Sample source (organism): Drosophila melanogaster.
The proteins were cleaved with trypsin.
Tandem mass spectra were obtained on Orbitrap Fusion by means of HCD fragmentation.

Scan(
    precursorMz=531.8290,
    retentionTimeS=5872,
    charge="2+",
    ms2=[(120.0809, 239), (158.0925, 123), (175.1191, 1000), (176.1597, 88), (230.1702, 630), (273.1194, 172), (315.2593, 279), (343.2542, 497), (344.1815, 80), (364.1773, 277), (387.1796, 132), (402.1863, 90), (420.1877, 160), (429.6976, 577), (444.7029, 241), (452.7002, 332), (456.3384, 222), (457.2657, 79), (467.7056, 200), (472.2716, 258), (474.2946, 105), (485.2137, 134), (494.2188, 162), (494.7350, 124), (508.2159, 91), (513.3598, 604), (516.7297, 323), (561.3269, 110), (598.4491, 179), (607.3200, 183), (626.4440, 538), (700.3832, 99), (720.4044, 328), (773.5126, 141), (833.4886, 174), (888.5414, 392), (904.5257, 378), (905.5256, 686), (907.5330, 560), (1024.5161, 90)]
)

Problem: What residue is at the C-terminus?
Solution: Arginine (R)

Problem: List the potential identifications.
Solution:
- (tmt)-LLGIFDR: 99%

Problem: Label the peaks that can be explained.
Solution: {"175.1191": "y1", "230.1702": "tag ion", "513.3598": "b3", "626.4440": "b4", "343.2542": "b1", "888.5414": "b6", "720.4044": "y6", "315.2593": "a1", "120.0809": "imm(F)", "456.3384": "b2", "607.3200": "y5", "598.4491": "a4", "273.1194": "y2-NH3", "420.1877": "y3-NH3", "773.5126": "b5", "158.0925": "y1-NH3"}

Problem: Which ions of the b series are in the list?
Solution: b1, b2, b3, b4, b5 and b6.

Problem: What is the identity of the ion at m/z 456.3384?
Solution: The ion b2 accounts for m/z 456.3384: the first 2 residues (LL), charge 1+.

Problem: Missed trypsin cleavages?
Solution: It has none.

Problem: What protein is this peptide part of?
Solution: Lin-52, isoform A (lin-52, Q9W482), residues 143 to 149 (not unique: other genes encoding it, 1).